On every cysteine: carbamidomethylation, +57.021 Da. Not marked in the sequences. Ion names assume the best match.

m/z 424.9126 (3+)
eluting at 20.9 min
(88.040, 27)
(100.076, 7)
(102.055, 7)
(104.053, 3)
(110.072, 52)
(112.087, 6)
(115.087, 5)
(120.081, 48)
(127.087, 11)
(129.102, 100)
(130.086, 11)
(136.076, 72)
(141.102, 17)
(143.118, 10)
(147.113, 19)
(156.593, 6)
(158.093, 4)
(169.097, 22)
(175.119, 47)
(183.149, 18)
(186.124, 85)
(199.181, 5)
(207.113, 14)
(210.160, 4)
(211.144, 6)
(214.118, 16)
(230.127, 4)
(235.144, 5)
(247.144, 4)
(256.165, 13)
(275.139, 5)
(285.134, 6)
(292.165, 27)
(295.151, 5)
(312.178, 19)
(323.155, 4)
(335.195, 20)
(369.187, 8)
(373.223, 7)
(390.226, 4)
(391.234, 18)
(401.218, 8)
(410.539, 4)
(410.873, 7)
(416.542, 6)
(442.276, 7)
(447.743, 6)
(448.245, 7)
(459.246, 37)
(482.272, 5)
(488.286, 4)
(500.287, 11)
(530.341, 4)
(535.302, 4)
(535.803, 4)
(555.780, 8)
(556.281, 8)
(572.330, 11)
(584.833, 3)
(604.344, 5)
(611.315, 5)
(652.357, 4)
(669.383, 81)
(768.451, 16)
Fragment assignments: 175.119 y1, 312.178 y2, 156.593 y2^2, 459.246 y3, 230.127 y3^2, 572.330 y4, 669.383 y5, 335.195 y5^2, 768.451 y6, 214.118 b2, 604.344 b5, 158.093 y1-NH3, 295.151 y2-NH3, 652.357 y5-NH3, 186.124 a2, 183.149 int(PL-CO), 211.144 int(PL), 285.134 int(FH), 292.165 int(YK), 391.234 int(VYK), 488.286 int(YKVP), 110.072 H immonium, 112.087 R-NH3 immonium, 120.081 F immonium, 136.076 Y immonium
Candidates, best first:
1. NVYKVPLFHR	99%
Theoretical neutral mass: 1271.7139 Da
Precursor mass error: +1.6 ppm
Intensity explained: 60%
Precursor neutral mass: 1271.716 Da
Residues the ladder does not order: N1-V2, Y3-K4

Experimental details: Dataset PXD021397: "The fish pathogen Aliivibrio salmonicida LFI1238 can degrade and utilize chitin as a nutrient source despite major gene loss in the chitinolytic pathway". Species of origin: Aliivibrio salmonicida LFI1238. Conditions of this sample: strain: LFI1238; medium: minimal medium with 1% beta-chitin as sole carbon source; time: mid-exponential phase. Digestion enzyme: trypsin. For these measurements the instrument was Q Exactive and fragmentation was done by HCD.